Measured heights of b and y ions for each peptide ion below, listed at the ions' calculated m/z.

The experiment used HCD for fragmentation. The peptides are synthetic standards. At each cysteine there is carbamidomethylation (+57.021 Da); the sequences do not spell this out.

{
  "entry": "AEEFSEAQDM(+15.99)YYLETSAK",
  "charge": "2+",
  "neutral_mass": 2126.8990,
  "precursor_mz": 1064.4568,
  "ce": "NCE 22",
  "peak_list": [[201.087, 14.0, "b(2)"], [218.150, 10.0, "y(2)"], [305.182, 36.0, "y(3)"], [330.130, 32.0, "b(3)"], [406.230, 50.0, "y(4)"], [477.198, 23.0, "b(4)"], [535.272, 51.0, "y(5)"], [564.230, 24.0, "b(5)"], [648.356, 31.0, "y(6)"], [693.273, 45.0, "b(6)"], [764.310, 40.0, "b(7)"], [811.420, 42.0, "y(7)"], [826.361, 8.0, "y(14)(2+)"], [892.368, 25.0, "b(8)"], [899.896, 56.0, "y(15)(2+)"], [964.417, 44.0, "y(16)(2+)"], [974.483, 22.0, "y(8)"], [1007.395, 9.0, "b(9)"], [1028.938, 8.0, "y(17)(2+)"], [1121.518, 17.0, "y(9)"], [1236.545, 85.0, "y(10)"], [1317.494, 15.0, "b(11)"], [1364.604, 91.0, "y(11)"], [1435.641, 100.0, "y(12)"], [1480.557, 16.0, "b(12)"], [1564.684, 39.0, "y(13)"], [1593.641, 15.0, "b(13)"], [1651.716, 41.0, "y(14)"], [1722.684, 12.0, "b(14)"]]
}

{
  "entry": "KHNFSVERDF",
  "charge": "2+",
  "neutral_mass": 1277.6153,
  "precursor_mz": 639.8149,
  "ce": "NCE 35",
  "peak_list": [[166.086, 3.0, "y(1)"], [266.161, 18.0, "b(2)"], [281.113, 3.0, "y(2)"], [380.204, 3.0, "b(3)"], [437.214, 10.0, "y(3)"], [499.762, 1.0, "b(8)(2+)"], [527.273, 2.0, "b(4)"], [557.275, 4.0, "b(9)(2+)"], [575.767, 52.0, "y(9)(2+)"], [665.325, 6.0, "y(5)"], [752.357, 32.0, "y(6)"], [899.426, 44.0, "y(7)"], [1013.469, 100.0, "y(8)"], [1150.528, 15.0, "y(9)"]]
}

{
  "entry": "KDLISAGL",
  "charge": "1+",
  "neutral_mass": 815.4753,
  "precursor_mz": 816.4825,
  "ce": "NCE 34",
  "peak_list": [[189.123, 12.0, "y(2)"], [244.129, 82.0, "b(2)"], [347.193, 18.0, "y(4)"], [357.213, 86.0, "b(3)"], [470.297, 100.0, "b(4)"], [557.329, 33.0, "b(5)"], [628.366, 50.0, "b(6)"], [685.388, 20.0, "b(7)"]]
}

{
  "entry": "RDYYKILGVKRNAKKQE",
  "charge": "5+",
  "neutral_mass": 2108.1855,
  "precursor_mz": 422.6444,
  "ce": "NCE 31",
  "peak_list": [[148.060, 100.0, "y(1)"], [272.135, 93.8, "b(2)"], [276.119, 13.7, "y(2)"], [334.533, 2.5, "y(8)(3+)"], [363.682, 7.5, "b(5)(2+)"], [386.563, 10.0, "y(10)(3+)"], [404.214, 16.2, "y(3)"], [420.224, 31.2, "b(6)(2+)"], [424.258, 42.5, "y(11)(3+)"], [435.199, 82.5, "b(3)"], [437.249, 20.0, "y(7)(2+)"], [461.953, 26.2, "y(12)(3+)"], [476.766, 7.5, "b(7)(2+)"], [501.296, 23.8, "y(8)(2+)"], [504.651, 25.0, "y(13)(3+)"], [532.309, 7.5, "y(4)"], [550.830, 5.0, "y(9)(2+)"], [559.005, 6.2, "y(14)(3+)"], [569.334, 7.5, "b(14)(3+)"], [579.341, 57.5, "y(10)(2+)"], [598.262, 63.8, "b(4)"], [612.032, 5.0, "b(15)(3+)"], [635.883, 45.0, "y(11)(2+)"], [692.425, 22.5, "y(12)(2+)"], [726.357, 45.0, "b(5)"]]
}

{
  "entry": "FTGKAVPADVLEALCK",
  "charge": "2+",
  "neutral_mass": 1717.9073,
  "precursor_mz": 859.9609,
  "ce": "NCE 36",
  "peak_list": [[147.113, 9.0, "y(1)"], [249.123, 21.0, "b(2)"], [306.145, 2.0, "b(3)"], [307.143, 58.0, "y(2)"], [420.228, 19.0, "y(3)"], [434.240, 25.0, "b(4)"], [444.235, 6.0, "b(9)(2+)"], [491.265, 43.0, "y(4)"], [493.769, 10.0, "b(10)(2+)"], [505.277, 76.0, "b(5)"], [550.311, 1.0, "b(11)(2+)"], [604.345, 46.0, "b(6)"], [620.307, 28.0, "y(5)"], [733.391, 20.0, "y(6)"], [832.460, 13.0, "y(7)"], [887.462, 14.0, "b(9)"], [947.487, 8.0, "y(8)"], [986.531, 13.0, "b(10)"], [1018.524, 6.0, "y(9)"], [1115.577, 100.0, "y(10)"], [1214.645, 15.0, "y(11)"], [1285.682, 12.0, "y(12)"], [1470.798, 1.0, "y(14)"]]
}

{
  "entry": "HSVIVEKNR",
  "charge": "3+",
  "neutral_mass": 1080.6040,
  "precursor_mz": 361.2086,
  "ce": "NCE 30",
  "peak_list": [[175.119, 48.0, "y(1)"], [209.132, 6.0, "y(3)(2+)"], [225.098, 43.0, "b(2)"], [289.162, 19.0, "y(2)"], [323.188, 6.0, "y(5)(2+)"], [324.167, 63.0, "b(3)"], [379.730, 5.0, "y(6)(2+)"], [417.257, 71.0, "y(3)"], [437.251, 90.0, "b(4)"], [536.319, 9.0, "b(5)"], [546.299, 100.0, "y(4)"], [645.368, 46.0, "y(5)"], [758.452, 9.0, "y(6)"]]
}

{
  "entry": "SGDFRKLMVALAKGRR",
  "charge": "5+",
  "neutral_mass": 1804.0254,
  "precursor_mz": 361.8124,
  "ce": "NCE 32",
  "peak_list": [[145.061, 10.0, "b(2)"], [175.119, 27.0, "y(1)"], [194.624, 1.0, "y(3)(2+)"], [234.157, 1.0, "y(6)(3+)"], [258.672, 13.0, "y(4)(2+)"], [260.088, 5.0, "b(3)"], [294.190, 53.0, "y(5)(2+)"], [350.732, 59.0, "y(6)(2+)"], [386.251, 100.0, "y(7)(2+)"], [388.242, 10.0, "y(3)"], [402.722, 3.0, "b(7)(2+)"], [435.785, 54.0, "y(8)(2+)"], [466.966, 2.0, "y(12)(3+)"], [468.242, 2.0, "b(8)(2+)"], [501.305, 29.0, "y(9)(2+)"], [515.989, 7.0, "y(13)(3+)"], [516.336, 11.0, "y(4)"], [554.331, 2.0, "y(14)(3+)"], [557.848, 4.0, "y(10)(2+)"], [563.257, 2.0, "b(5)"], [587.374, 7.0, "y(5)"], [691.352, 3.0, "b(6)"], [700.458, 2.0, "y(6)"], [804.436, 1.0, "b(7)"]]
}

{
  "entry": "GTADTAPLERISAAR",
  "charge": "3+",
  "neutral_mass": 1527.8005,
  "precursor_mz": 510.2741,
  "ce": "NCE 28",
  "peak_list": [[159.076, 15.0, "b(2)"], [175.119, 2.0, "y(1)"], [337.209, 2.0, "y(6)(2+)"], [345.140, 3.0, "b(4)"], [446.188, 2.0, "b(5)"], [506.799, 58.0, "y(9)(2+)"], [542.317, 35.0, "y(10)(2+)"], [592.841, 60.0, "y(11)(2+)"], [642.333, 1.0, "b(13)(2+)"], [650.354, 75.0, "y(12)(2+)"], [685.873, 100.0, "y(13)(2+)"]]
}